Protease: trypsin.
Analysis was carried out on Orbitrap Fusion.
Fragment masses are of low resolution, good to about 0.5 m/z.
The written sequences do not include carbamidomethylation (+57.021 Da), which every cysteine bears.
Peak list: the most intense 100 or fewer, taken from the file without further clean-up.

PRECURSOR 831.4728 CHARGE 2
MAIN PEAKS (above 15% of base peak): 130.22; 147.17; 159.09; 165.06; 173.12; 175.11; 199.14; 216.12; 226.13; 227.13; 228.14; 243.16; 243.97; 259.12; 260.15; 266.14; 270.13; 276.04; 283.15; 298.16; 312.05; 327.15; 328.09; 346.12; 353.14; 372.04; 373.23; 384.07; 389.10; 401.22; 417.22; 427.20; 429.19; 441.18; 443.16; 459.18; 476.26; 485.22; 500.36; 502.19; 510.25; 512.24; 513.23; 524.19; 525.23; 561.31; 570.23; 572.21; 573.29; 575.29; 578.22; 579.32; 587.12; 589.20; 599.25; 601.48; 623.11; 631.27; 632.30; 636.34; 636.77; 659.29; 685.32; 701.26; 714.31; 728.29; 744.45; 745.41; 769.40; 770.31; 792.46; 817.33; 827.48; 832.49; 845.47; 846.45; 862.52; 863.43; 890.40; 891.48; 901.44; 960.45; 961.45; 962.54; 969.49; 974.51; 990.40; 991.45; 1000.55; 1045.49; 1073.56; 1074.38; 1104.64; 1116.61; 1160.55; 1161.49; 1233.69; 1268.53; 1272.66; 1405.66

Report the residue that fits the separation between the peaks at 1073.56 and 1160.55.
The match is serine (S): gap 86.99, residue mass 87.03.

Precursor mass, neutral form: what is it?
1660.931 Da; that is (m/z − 1.00728) times 2.

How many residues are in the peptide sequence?
14 residues long.

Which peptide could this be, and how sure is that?
- LLFQSIDTLEEILK | secure

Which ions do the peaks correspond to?
| m/z | ion |
|---|---|
| 147.17 | y1 |
| 260.15 | y2 |
| 373.23 | y3 |
| 631.27 | y5 |
| 744.45 | y6 |
| 845.47 | y7 |
| 960.45 | y8 |
| 1073.56 | y9 |
| 1160.55 | y10 |
| 227.13 | b2 |
| 589.20 | b5 |
| 817.33 | b7 |
| 243.16 | y2-NH3 |
| 572.21 | b5-NH3 |
| 685.32 | b6-NH3 |
| 901.44 | b8-NH3 |
| 199.14 | a2 |
| 346.12 | a3 |
| 561.31 | a5 |
| 485.22 | b4-NH3 or y4-NH3 |
| 502.19 | y4 or b4 |
| 632.30 | y5 13C |
| 846.45 | y7 13C |
| 961.45 | y8 13C |
| 1074.38 | y9 13C |
| 1161.49 | y10 13C |